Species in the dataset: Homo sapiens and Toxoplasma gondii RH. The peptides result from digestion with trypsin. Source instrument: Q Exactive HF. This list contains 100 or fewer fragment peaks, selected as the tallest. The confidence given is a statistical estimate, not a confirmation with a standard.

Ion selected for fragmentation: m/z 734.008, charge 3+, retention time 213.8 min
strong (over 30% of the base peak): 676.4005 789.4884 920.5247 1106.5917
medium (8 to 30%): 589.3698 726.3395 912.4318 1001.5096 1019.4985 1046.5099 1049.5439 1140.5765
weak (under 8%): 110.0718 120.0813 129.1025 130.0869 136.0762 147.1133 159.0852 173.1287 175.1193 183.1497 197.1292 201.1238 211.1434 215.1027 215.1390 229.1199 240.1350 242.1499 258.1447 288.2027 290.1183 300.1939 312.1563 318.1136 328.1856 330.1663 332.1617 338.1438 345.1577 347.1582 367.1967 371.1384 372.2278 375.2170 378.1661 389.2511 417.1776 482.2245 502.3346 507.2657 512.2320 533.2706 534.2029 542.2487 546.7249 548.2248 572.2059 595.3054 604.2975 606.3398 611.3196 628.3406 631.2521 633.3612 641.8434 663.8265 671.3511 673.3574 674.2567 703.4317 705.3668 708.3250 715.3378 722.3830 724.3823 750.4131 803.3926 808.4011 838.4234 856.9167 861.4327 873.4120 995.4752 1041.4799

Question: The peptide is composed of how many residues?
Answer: The peptide is 21 residues long.

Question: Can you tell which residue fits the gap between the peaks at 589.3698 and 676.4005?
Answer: Difference 87.0307, in line with serine (S) (residue mass 87.0320).

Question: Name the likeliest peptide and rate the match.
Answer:
1. MSAMDNASTNAGEMISSLTLR: very strong

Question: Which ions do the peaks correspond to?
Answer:
676.4005: y6+
1106.5917: y10+
789.4884: y7+
920.5247: y8+
589.3698: y5+
175.1193: y1+
389.2511: y3+
201.1238: IS internal
502.3346: y4+
215.1390: LT internal
197.1292: LT-H2O internal
288.2027: y2+
318.1136: AMD internal
332.1617: MIS internal
173.1287: IS-CO internal
290.1183: b3+
372.2278: y3-NH3+